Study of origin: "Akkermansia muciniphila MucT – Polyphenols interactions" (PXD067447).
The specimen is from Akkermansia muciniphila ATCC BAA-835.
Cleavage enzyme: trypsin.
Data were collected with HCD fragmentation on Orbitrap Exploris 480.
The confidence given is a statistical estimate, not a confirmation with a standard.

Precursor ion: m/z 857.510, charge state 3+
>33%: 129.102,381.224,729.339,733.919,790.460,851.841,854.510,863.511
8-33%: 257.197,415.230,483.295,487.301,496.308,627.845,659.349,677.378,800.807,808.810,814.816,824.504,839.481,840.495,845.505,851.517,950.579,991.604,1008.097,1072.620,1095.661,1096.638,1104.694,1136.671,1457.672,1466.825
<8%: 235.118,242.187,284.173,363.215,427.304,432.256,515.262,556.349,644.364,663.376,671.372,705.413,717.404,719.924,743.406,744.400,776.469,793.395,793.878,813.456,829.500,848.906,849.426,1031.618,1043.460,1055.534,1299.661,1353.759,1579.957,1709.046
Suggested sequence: GLKKEDIERGQVIIKPGTVKPHK (almost certain)
Mods: none
Intensity explained: 68%
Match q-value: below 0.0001
Protein match: Elongation factor Tu (tuf, B2UQY9)
Position in protein: 281-303
Taxon: Akkermansia muciniphila
Observed mass: 2569.508 Da
Peaks accounted for:
| m/z | ion |
|---|---|
| 284.17 | y2 +HK |
| 381.22 | y3 +P |
| 863.51 | y8 |
| 432.26 | y8++ |
| 991.60 | y9 +K |
| 496.31 | y9++ |
| 1104.69 | y10 +I |
| 829.50 | y15++ |
| 950.58 | y17++ +IE |
| 1008.10 | y18++ +D |
| 1072.62 | y19++ +E |
| 1136.67 | y20++ +K |
| 800.81 | y21+++ +K |
| 427.30 | b4 |
| 556.35 | b5 +E |
| 671.37 | b6 +D |
| 627.85 | b11++ |
| 1353.76 | b12 +V |
| 677.38 | b12++ |
| 1466.83 | b13 +I |
| 733.92 | b13++ |
| 790.46 | b14++ +I |
| 854.51 | b15++ +K |
| 1031.62 | b19++ |
| 1095.66 | b20++ +K |
| 129.10 | y1-H2O |
| 363.22 | y3-H2O |
| 845.51 | y8-H2O |
| 487.30 | y9-H2O++ |
| 851.52 | precursor-H2O+++ |
| 851.84 | precursor-NH3+++ |
| 235.12 | internal-PH |
| 242.19 | internal-LK |
| 257.20 | internal-KK |
| 483.30 | internal-PGTVK |